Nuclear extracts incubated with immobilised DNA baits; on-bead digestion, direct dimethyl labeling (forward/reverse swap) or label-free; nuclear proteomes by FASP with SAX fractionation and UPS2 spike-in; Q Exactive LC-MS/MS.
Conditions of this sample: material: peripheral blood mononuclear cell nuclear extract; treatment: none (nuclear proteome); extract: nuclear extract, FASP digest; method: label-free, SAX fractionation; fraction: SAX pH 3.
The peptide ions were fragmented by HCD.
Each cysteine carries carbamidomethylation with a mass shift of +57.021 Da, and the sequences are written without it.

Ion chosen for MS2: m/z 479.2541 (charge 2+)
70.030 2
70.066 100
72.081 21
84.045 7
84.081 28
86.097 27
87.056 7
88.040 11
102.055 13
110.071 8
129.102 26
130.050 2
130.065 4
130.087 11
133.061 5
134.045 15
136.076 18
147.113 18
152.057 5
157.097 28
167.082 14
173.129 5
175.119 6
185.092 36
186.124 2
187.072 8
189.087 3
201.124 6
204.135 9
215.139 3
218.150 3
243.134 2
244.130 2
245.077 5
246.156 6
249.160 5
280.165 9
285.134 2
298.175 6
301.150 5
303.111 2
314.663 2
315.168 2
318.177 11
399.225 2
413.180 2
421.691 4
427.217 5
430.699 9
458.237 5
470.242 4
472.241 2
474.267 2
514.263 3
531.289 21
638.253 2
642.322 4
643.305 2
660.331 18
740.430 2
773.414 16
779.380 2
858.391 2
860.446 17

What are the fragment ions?
ion	m/z
y1 +K	147.113
y2 +G	204.135
y3 +N	318.177
y5 +GV	474.267
y6 +G	531.289
y7 +E	660.331
y8 +L	773.414
y9 +S	860.446
b2 +PS	185.092
b3 +L	298.175
b4 +E	427.217
y1-18	129.102
y1-17	130.087
y2-18	186.124
y3-17	301.150
y6-17	514.263
y7-18	642.322
y7-17	643.305
b2-18	167.082
b3-18	280.165
a2	157.097
a4	399.225
internal SL-28	173.129
internal EG	187.072
internal SL	201.124
internal LE-28	215.139
internal LE	243.134
immonium P	70.066
immonium V	72.081
immonium E-18	84.045
immonium K-17	84.081
immonium L/I	86.097
immonium N	87.056
immonium E	102.055

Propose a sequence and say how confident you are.
- PSLEGGVNGK (prob. 99%)